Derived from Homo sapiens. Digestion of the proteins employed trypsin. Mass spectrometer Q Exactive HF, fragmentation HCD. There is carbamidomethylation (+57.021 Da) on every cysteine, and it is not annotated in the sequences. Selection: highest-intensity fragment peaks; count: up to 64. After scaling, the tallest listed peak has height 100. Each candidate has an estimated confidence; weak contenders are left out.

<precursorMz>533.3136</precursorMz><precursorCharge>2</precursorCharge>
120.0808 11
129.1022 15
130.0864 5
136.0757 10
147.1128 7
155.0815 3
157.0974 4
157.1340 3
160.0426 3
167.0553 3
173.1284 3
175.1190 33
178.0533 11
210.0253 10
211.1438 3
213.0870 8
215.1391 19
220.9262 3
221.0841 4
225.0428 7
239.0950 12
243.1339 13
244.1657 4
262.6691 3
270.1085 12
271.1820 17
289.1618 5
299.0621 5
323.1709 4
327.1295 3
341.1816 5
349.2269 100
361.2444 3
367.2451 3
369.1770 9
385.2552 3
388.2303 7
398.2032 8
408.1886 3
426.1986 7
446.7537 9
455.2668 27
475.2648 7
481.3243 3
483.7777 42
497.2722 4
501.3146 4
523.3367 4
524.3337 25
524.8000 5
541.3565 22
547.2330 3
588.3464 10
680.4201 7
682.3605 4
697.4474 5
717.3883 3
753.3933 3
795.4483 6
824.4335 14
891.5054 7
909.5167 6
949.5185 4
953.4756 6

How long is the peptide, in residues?
Its length is 10 residues.

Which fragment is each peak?
175.1190 y1; 541.3565 y4; 697.4474 y6; 349.2269 y6^2; 455.2668 y8^2; 483.7777 y9^2; 157.0974 b2; 369.1770 b4; 426.1986 b5; 891.5054 b9; 524.3337 y4-17; 680.4201 y6-17; 795.4483 y7-17; 446.7537 y8-17^2; 949.5185 y9-17; 475.2648 y9-17^2; 408.1886 b5-18; 717.3883 b8-18; 129.1022 a2; 341.1816 a4; 398.2032 a5; 524.8000 parent-17^2; 155.0815 internal GP; 211.1438 internal PL; 213.0870 internal PD; 270.1085 internal GPD; 327.1295 internal GPDG; 367.2451 internal PLR

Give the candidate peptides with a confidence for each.
VGPDGVPLRR [near certain]

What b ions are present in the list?
b2, b4, b5 and b9.

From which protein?
Glutathione peroxidase 1 (GPX1, P07203), residues 169 to 178.

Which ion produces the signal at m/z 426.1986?
The ion b5 accounts for m/z 426.1986: the first 5 residues (VGPDG), charge 1+.